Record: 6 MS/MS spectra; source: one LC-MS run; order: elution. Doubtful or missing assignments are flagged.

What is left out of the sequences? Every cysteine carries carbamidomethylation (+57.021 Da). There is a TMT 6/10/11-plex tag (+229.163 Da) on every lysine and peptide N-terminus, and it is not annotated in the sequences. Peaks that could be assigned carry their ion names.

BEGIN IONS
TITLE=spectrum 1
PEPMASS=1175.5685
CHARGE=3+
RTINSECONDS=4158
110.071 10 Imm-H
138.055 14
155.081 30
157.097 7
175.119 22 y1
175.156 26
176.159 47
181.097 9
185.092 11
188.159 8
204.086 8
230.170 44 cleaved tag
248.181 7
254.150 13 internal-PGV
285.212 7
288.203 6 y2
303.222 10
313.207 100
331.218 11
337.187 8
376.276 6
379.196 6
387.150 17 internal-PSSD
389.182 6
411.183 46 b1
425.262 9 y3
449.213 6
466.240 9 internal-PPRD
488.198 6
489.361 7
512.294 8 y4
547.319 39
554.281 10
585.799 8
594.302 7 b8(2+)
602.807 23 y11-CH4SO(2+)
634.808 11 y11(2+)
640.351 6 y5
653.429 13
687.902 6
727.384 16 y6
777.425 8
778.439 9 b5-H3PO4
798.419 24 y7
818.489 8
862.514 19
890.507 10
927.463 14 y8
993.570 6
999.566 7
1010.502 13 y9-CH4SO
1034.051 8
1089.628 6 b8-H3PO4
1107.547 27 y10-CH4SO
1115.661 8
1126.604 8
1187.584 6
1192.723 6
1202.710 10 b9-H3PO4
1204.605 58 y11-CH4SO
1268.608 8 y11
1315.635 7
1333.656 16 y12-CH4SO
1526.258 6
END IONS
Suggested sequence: T(+79.97)PPRDLPTIPGVTSPSSDEPPM(+15.99)EASQSHLR, 0.90
PTMs: phosphorylation on T1 and oxidation on M22 | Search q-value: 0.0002 | Neutral mass: 3523.684 Da | Order not shown by the fragments: P2-T8, I9-E19, P20-M22

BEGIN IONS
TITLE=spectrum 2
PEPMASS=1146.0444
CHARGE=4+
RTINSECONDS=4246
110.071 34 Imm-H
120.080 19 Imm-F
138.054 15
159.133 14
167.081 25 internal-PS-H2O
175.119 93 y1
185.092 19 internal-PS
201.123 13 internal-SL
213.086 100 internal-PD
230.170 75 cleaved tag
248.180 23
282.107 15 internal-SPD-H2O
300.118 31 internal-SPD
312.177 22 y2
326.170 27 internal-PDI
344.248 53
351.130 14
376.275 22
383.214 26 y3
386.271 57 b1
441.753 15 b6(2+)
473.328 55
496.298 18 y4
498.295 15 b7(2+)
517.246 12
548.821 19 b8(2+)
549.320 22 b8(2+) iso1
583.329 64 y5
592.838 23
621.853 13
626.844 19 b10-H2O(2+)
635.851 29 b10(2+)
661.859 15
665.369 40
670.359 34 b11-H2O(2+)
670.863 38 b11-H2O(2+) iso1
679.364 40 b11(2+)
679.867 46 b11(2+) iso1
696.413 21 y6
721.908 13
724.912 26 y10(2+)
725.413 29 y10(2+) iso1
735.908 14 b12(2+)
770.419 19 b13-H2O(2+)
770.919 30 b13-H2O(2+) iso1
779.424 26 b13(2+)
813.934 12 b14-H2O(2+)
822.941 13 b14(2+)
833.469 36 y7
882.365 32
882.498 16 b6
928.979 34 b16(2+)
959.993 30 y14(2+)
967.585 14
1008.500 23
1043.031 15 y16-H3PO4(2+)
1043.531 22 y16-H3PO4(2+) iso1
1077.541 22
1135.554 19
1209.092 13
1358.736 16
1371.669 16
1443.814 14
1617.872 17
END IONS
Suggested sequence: RPPSQSLTSSSLSSPDIFDS(+79.97)PS(+79.97)PEEDKEEHISLAHR, 0.95
PTMs: phosphorylation on S20 and phosphorylation on S22 | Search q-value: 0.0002 | Neutral mass: 4580.148 Da | Order not shown by the fragments: P2-S6, P15-D16, I17-S22, P23-D26, K27-E29

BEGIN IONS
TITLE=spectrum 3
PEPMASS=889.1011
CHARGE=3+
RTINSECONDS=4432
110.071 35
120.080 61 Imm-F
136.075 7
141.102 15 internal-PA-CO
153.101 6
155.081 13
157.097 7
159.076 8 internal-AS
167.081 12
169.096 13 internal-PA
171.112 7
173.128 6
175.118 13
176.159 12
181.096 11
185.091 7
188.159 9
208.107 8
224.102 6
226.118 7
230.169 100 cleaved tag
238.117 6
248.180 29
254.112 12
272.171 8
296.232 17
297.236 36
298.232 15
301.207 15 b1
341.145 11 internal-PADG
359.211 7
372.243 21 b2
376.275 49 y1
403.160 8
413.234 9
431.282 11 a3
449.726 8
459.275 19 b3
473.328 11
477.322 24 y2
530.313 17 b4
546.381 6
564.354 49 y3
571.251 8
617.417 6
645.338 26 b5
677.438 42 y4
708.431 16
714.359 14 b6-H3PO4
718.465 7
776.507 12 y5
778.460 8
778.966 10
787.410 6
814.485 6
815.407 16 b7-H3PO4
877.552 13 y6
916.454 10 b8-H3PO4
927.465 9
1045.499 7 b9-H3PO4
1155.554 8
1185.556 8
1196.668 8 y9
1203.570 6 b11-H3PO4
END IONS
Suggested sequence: AASADS(+79.97)TTEGTPADGFTVLSTK, 0.60; AASADSTTEGT(+79.97)PADGFTVLSTK, 0.15; AASADST(+79.97)TEGTPADGFTVLSTK, 0.15; AASADSTT(+79.97)EGTPADGFTVLSTK, 0.05
The doubt is over which residue is modified.
Neutral mass: 2664.281 Da

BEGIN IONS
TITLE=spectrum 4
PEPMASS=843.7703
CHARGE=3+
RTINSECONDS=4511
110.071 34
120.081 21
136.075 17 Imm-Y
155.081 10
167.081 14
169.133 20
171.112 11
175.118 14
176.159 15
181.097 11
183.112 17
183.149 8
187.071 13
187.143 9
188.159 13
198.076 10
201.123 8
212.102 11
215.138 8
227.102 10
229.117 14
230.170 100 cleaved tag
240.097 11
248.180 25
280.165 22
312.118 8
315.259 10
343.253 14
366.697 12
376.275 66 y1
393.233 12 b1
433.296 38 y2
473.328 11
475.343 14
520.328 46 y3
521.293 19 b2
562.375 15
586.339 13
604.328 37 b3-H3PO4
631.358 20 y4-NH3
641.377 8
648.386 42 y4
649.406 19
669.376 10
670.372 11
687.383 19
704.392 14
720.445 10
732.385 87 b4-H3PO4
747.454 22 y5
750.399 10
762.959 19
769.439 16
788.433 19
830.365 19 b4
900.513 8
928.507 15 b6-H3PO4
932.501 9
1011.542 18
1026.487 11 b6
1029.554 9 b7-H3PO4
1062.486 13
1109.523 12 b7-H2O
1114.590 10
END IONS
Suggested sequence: YQT(+79.97)QPVTLGEVEQVQSGK, 0.99
PTMs: phosphorylation on T3 | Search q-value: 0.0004 | Neutral mass: 2528.289 Da | Order not shown by the fragments: T3-Q4, P5-V6, T7-Q13

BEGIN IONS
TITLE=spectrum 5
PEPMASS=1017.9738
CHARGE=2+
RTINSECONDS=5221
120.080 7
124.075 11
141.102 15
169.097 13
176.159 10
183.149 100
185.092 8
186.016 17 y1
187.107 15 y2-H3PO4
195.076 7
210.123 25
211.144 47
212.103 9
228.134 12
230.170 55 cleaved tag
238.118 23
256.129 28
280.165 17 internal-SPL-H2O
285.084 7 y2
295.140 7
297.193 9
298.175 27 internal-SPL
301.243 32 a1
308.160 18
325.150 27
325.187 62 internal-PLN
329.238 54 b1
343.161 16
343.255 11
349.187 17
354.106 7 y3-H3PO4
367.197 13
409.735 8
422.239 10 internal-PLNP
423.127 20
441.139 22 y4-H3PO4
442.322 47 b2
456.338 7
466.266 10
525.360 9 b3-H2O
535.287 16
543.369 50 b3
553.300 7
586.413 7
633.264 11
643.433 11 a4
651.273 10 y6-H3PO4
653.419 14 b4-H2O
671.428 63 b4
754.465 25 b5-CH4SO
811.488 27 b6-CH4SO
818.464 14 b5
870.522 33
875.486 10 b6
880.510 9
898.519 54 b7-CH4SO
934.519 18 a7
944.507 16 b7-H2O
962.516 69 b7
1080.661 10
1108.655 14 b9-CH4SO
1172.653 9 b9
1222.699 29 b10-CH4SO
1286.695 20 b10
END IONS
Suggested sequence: VLTQM(+15.99)GSPLNPISS(+79.97)VS(+79.97), 0.75; VLTQM(+15.99)GSPLNPIS(+79.97)SVS(+79.97), 0.20
The doubt is over which residue is modified.
Neutral mass: 2033.933 Da

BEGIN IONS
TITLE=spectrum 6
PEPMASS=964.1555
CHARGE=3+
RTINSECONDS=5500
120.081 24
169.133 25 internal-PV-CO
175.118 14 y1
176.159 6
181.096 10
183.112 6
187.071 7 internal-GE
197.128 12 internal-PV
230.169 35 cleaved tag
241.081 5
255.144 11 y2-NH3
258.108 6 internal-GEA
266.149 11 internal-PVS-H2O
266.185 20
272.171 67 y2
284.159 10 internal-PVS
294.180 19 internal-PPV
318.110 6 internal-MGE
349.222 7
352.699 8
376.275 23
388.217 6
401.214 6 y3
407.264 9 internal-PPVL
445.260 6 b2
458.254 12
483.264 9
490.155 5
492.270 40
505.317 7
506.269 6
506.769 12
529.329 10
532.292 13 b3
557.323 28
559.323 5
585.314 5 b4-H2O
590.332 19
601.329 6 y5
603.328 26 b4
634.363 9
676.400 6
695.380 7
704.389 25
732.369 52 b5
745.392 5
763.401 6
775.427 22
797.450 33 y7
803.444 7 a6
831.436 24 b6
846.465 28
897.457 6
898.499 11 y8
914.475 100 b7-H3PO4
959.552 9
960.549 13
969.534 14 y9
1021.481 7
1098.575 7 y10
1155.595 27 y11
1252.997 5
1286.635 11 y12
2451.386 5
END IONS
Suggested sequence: TNSAEVT(+79.97)PPVLSVMGEATPVSIEPR, 0.98
PTMs: phosphorylation on T7 | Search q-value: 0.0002 | Neutral mass: 2889.445 Da | Order not shown by the fragments: T1-N2, T7-V13, P19-V20, S21-I22

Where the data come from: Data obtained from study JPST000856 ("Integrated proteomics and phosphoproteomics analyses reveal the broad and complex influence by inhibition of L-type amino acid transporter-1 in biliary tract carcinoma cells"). The sample was sourced from Homo sapiens. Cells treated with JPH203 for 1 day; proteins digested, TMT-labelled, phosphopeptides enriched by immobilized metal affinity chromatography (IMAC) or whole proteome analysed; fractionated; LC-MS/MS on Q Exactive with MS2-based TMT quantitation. Sample details: strain: KKU-100; material: biliary tract cancer cells; extract: IMAC phosphopeptide enrichment. Peptides were generated by digestion with trypsin. Instrument for these spectra: Q Exactive.